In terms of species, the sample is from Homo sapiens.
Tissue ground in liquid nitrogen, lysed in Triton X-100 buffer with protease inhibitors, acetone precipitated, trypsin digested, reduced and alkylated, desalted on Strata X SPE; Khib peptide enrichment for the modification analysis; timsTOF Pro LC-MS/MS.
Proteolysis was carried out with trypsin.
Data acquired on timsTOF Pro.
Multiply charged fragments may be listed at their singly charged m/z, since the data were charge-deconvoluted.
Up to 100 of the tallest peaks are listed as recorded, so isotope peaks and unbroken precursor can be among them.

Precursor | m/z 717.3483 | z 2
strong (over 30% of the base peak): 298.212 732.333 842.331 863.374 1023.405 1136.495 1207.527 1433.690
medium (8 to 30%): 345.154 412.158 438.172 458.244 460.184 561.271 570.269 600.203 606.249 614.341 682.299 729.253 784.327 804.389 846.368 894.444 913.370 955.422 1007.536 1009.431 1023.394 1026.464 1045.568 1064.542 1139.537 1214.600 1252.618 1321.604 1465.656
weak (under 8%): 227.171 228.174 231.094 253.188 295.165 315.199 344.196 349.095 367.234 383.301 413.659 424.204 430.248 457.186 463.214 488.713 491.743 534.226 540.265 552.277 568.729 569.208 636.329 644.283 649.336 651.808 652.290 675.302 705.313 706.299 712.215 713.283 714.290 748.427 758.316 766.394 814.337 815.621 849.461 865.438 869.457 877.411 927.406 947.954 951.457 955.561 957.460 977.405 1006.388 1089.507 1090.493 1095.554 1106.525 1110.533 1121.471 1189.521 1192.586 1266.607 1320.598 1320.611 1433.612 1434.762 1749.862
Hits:
  ILALC[Carbamidomethyl]MGNHELY: 0.99
Modified residues: carbamidomethylation on C5
Chemical formula: C63H100N16O18S2
Monoisotopic mass: 1432.6843 Da
Precursor mass error: -1.6 ppm
Cleavages seen: 11 of 11
Residues whose order the peaks leave open: none
Ion assignments:
1207.527  y10
1023.405  y8
1136.495  y9
1433.690  p
863.374  y7
298.212  b3
732.333  y6
561.271  y4
570.269  b10²⁺
438.172  internal GNHE
1252.618  b11
1139.537  b10
458.244  internal LALC[Carbamidomethyl]
1321.604  y11+i
1320.611  y11
675.302  y5
424.204  y3
1006.388  y8-NH3
227.171  b2
1189.521  y10-H2O
651.808  y11-H2O²⁺
652.290  y11-NH3²⁺
295.165  y2